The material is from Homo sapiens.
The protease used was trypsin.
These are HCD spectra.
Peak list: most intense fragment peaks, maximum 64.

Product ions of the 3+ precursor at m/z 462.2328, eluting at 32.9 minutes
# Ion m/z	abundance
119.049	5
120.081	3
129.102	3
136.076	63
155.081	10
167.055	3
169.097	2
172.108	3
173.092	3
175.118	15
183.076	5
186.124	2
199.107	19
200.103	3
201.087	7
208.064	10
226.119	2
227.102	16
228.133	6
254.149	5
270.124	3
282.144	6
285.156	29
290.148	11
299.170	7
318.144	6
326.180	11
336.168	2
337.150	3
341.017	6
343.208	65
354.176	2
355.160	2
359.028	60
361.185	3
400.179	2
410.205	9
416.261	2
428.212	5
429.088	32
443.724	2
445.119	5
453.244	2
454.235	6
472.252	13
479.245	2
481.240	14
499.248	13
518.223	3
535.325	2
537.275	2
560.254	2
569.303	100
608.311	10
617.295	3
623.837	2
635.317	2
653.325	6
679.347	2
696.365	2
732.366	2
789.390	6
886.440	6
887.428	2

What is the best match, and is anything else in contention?
EAVQAPGYPEPAR
How sure: confident, 99%

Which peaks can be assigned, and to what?
175.118 is y1, 343.208 is y3, 172.108 is y3(2+), 472.252 is y4, 569.303 is y5, 285.156 is y5(2+), 732.366 is y6, 789.390 is y7, 886.440 is y8, 443.724 is y8(2+), 479.245 is y9(2+), 201.087 is b2, 428.212 is b4, 499.248 is b5, 653.325 is b7, 326.180 is y3-17, 454.235 is y4-18, 183.076 is b2-18, 282.144 is b3-18, 410.205 is b4-18, 481.240 is b5-18, 635.317 is b7-18, 173.092 is a2, 155.081 is int PG, 169.097 is int AP, 199.107 is int PE-28, 200.103 is int QA, 226.119 is int APG, 227.102 is int PE, 228.133 is int VQ, 299.170 is int AVQ, 318.144 is int PGY, 354.176 is int QAPG, 136.076 is imm(Y)